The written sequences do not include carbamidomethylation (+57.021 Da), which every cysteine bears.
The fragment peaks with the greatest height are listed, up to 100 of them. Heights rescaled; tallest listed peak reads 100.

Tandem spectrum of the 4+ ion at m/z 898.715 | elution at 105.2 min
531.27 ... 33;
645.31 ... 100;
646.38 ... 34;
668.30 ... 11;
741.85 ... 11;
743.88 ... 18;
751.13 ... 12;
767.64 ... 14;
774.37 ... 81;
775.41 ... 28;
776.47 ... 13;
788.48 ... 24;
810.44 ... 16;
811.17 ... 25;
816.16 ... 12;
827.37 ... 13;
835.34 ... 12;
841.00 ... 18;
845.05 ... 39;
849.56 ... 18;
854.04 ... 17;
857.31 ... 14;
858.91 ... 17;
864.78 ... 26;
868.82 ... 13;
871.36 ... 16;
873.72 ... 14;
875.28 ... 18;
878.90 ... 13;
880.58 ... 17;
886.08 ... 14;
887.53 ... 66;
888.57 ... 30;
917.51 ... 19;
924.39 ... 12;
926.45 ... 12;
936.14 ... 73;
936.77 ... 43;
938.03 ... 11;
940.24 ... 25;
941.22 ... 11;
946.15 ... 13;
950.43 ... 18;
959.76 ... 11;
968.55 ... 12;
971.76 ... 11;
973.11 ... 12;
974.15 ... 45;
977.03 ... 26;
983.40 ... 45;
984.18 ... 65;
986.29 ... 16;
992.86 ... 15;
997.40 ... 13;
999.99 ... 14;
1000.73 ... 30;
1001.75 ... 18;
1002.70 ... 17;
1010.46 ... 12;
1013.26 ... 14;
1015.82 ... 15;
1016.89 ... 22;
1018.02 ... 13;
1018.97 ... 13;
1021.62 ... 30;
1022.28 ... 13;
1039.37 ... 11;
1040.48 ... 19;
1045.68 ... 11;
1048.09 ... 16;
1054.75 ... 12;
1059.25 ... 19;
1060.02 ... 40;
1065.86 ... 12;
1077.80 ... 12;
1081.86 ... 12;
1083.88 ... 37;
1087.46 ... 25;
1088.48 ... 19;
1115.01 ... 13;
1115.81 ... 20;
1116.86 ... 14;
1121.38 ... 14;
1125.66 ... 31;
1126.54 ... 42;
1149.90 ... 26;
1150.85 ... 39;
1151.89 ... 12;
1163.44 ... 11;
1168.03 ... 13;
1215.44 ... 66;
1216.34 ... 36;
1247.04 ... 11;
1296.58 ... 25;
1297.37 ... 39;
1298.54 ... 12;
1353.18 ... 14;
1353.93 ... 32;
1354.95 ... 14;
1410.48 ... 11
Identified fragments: [(531.27, "y5+"), (645.31, "y6+ +N"), (774.37, "y7+ +E"), (887.53, "y8+ +L"), (1000.73, "y9+ +L"), (751.13, "b14++"), (880.58, "b16++ +QM"), (1115.01, "b20++"), (1150.85, "b21++ +A"), (1215.44, "b22++ +E"), (1296.58, "b23++ +Y"), (1353.18, "b24++ +L"), (983.40, "b26+++ +LE"), (1125.66, "b30+++"), (968.55, "b9-H2O+"), (646.38, "y6+ iso1"), (775.41, "y7+ iso1"), (888.57, "y8+ iso1"), (1001.75, "y9+ iso1")]
Shortlist:
1. DKLVSSEVKSAVEQQMNELLAEYLLENPTDAK, highly likely, 90%
Modified residues: none
Monoisotopic mass: 3590.8026 Da
Bond coverage: 11 of 31
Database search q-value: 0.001
Residues whose order the peaks leave open: D1-Q14, Q15-M16, N17-L20, P28-D30, A31-K32

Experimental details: Proteolysis: trypsin. Which instrument and fragmentation? LTQ Orbitrap Elite and CID. MS2 resolution: low (0.5 m/z tolerance).